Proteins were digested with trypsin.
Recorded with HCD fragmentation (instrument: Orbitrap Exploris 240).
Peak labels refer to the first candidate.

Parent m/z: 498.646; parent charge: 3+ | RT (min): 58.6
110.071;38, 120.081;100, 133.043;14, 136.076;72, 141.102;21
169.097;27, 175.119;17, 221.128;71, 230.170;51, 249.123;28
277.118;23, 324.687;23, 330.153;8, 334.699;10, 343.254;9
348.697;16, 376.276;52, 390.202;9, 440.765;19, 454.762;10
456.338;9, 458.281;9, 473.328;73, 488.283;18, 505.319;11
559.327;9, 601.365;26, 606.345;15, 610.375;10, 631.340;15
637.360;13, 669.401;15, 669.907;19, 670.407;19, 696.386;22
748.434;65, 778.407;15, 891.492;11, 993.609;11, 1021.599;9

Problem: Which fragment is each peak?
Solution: immonium F at 120.08, y2 at 473.33, y1 at 376.28, cleaved tag at 230.17, b3^2 at 324.69, b3-NH3 at 631.34, b4-NH3 at 778.41, a6 at 993.61, b5-NH3 at 891.49, b5^2 at 454.76, b6 at 1021.60

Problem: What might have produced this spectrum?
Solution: [TMT6plex]-FRDFLLPK[TMT6plex]
P(correct): 99%
Close rivals: none in contention